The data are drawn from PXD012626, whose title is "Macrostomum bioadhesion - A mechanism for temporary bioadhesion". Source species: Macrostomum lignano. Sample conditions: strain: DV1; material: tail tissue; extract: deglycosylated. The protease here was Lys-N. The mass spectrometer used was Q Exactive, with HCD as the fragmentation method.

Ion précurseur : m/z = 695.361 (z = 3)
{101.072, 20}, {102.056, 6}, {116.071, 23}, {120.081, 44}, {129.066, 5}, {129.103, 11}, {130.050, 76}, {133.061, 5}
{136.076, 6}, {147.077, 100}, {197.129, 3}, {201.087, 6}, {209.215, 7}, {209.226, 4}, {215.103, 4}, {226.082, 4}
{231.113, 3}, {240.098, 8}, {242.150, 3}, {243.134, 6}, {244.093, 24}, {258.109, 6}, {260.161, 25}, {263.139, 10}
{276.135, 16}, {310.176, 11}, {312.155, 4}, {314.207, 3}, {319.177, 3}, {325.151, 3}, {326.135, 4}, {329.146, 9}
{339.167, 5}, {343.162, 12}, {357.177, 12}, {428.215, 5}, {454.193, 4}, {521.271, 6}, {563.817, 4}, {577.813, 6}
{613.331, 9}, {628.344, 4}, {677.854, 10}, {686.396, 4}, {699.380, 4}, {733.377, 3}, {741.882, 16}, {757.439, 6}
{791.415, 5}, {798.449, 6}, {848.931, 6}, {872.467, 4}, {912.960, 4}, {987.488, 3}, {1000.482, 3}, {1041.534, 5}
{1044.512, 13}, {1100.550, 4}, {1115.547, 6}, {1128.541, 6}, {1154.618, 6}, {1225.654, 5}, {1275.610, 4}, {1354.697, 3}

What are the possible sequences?
KKQQDAVNELAEQVDQLQ
Assignment confidence: 0.99
Could also be: none

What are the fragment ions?
101.072: imm. Q
102.056: imm. E
129.066: y1-H2O+
129.103: b2++
130.050: y1-NH3+
147.077: y1+
201.087: internal AE
215.103: internal VD
240.098: internal EQ-H2O
242.150: y2-H2O+
243.134: y2-NH3+
244.093: internal QD
258.109: internal EQ
260.161: y2+
325.151: internal VNE-H2O
329.146: internal AEQ
339.167: internal NEL-H2O
343.162: internal VNE
357.177: internal NEL
428.215: internal NELA
521.271: b9++
577.813: b10++
613.331: b11++
628.344: b5+
677.854: b12++
699.380: b6+
741.882: b13++
791.415: b14++
798.449: b7+
848.931: b15++
912.960: b16++
1041.534: b9+
1154.618: b10+
1225.654: b11+
1354.697: b12+

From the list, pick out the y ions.
y1 and y2.

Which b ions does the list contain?
b2, b5, b6, b7, b9, b10, b11, b12, b13, b14, b15 and b16.